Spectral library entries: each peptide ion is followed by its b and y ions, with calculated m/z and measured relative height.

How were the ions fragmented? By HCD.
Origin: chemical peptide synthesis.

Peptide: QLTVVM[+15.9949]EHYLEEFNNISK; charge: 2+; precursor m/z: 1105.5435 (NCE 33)
BEGIN PEAKS
147.113 16 <y(1)>
234.145 100 <y(2)>
242.150 61 <b(2)>
343.198 45 <b(3)>
347.229 34 <y(3)>
442.266 21 <b(4)>
461.272 36 <y(4)>
541.334 8 <b(5)>
575.315 27 <y(5)>
697.341 9 <y(11)++>
722.383 35 <y(6)>
817.412 6 <b(7)>
835.380 11 <y(13)++>
851.426 27 <y(7)>
875.411 5 <b(14)++>
884.914 7 <y(14)++>
934.448 16 <y(15)++>
954.471 7 <b(8)>
980.468 42 <y(8)>
984.972 8 <y(16)++>
1093.552 38 <y(9)>
1117.535 7 <b(9)>
1256.616 31 <y(10)>
1359.661 6 <b(11)>
1393.675 25 <y(11)>
1522.717 15 <y(12)>
END PEAKS

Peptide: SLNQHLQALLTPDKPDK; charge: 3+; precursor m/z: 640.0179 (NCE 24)
BEGIN PEAKS
147.113 13 <y(1)>
201.123 40 <b(2)>
350.187 27 <y(6)++>
359.193 7 <y(3)>
400.711 20 <y(7)++>
446.735 20 <b(8)++>
457.253 7 <y(8)++>
487.287 13 <y(4)>
503.277 33 <b(9)++>
559.819 13 <b(10)++>
610.343 27 <b(11)++>
699.367 80 <y(6)>
738.414 13 <y(13)++>
800.415 53 <y(7)>
802.444 7 <y(14)++>
821.426 7 <b(7)>
859.465 100 <y(15)++>
886.471 7 <b(16)++>
892.464 27 <b(8)>
913.499 27 <y(8)>
1005.548 27 <b(9)>
1118.632 7 <b(10)>
END PEAKS

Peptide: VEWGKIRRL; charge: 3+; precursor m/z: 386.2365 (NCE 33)
BEGIN PEAKS
132.102 7 <y(1)>
229.118 8 <b(2)>
279.198 1 <y(4)++>
288.203 4 <y(2)>
343.245 2 <y(5)++>
371.756 21 <y(6)++>
464.796 100 <y(7)++>
529.317 79 <y(8)++>
742.505 4 <y(6)>
END PEAKS

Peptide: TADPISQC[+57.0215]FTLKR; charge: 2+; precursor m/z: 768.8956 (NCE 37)
BEGIN PEAKS
173.092 28 <b(2)>
175.119 44 <y(1)>
288.119 24 <b(3)>
303.214 7 <y(2)>
385.172 8 <b(4)>
416.298 4 <y(3)>
517.346 7 <y(4)>
520.271 9 <y(8)++>
625.340 21 <y(10)++>
664.414 15 <y(5)>
824.445 28 <y(6)>
952.503 22 <y(7)>
1039.535 100 <y(8)>
1152.619 19 <y(9)>
1249.672 28 <y(10)>
1364.699 6 <y(11)>
END PEAKS

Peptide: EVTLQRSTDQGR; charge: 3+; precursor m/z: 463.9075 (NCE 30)
BEGIN PEAKS
175.119 4 <y(1)>
229.118 4 <b(2)>
232.140 2 <y(2)>
360.199 25 <y(3)>
410.207 17 <y(7)++>
474.236 73 <y(8)++>
475.226 13 <y(4)>
530.778 44 <y(9)++>
576.274 3 <y(5)>
581.302 100 <y(10)++>
630.836 5 <y(11)++>
663.306 5 <y(6)>
END PEAKS